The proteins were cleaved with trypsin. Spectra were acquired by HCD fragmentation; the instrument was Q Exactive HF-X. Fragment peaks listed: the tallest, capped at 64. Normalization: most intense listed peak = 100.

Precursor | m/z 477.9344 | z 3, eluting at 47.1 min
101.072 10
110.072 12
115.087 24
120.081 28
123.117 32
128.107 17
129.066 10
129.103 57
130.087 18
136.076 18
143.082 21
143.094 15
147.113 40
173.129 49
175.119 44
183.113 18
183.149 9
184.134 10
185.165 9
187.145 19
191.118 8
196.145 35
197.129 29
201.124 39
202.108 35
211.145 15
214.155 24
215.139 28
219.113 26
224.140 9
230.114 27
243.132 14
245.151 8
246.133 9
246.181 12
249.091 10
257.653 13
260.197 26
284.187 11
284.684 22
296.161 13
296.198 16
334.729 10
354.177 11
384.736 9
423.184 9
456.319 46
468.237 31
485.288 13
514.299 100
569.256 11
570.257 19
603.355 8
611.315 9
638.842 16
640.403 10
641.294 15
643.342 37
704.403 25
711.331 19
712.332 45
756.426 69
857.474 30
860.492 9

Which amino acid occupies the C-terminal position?
Lysine, symbol K.

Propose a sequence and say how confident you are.
AATQVTGVTM[Oxidation]PLVK - 99%

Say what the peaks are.
129.103: y1-18, 456.319: y4, 147.113: y1, 704.403: y6, 115.087: a2, 143.082: b2, 130.087: y1-17, 246.181: y2, 354.177: b4-18, 640.403: y6-64, 101.072: immonium Q, 611.315: b7-18, 860.492: y8, 603.355: y5
Apparently also in the isolation window: VTLEPLER [z=2] - 175.119: y1, 201.124: b2, 514.299: y4, 643.342: y5, 756.426: y6, 857.474: y7